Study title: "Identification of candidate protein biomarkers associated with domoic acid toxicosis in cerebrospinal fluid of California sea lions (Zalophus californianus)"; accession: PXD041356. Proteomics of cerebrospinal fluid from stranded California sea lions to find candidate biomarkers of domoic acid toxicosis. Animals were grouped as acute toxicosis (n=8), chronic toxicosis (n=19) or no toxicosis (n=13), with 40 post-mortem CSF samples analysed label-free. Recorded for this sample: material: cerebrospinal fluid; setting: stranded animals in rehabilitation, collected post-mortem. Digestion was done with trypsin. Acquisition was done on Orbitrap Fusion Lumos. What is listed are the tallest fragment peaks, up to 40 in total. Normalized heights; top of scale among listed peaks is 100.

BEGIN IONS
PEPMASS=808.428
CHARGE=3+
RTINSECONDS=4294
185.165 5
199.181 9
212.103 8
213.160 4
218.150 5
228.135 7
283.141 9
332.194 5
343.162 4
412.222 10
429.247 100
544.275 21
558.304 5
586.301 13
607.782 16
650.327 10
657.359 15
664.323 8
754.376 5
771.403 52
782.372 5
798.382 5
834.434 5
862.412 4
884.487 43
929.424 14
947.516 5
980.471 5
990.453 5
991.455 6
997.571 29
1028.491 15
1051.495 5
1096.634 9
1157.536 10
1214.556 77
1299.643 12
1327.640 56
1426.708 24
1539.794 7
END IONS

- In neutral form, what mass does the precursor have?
  2422.262 Da = 3 × (m/z − 1.00728).

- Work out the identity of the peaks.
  [(218.150, "y2 +AK"), (332.194, "y3 +N"), (429.247, "y4 +P"), (544.275, "y5 +D"), (657.359, "y6 +I"), (771.403, "y7 +N"), (884.487, "y8 +I"), (997.571, "y9 +L"), (1096.634, "y10 +V"), (586.301, "b5"), (798.382, "b7 +PD"), (929.424, "b8 +M"), (1028.491, "b9 +V"), (1157.536, "b10 +E"), (1214.556, "b11 +G"), (607.782, "b11++"), (1327.640, "b12 +L"), (664.323, "b12++"), (1426.708, "b13 +V"), (1539.794, "b14 +L"), (412.222, "y4-NH3"), (754.376, "y7-NH3"), (558.304, "a5"), (1299.643, "a12"), (185.165, "int LV-CO"), (212.103, "int PN"), (213.160, "int LV"), (228.135, "int IN"), (283.141, "int PNA"), (343.162, "int NID")]

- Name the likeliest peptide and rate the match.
  YALTHPDMVEGLVLINIDPNAK
Probability correct: 0.99

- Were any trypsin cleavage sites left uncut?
  There are none.

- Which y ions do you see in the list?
  y2, y3, y4, y5, y6, y7, y8, y9 and y10.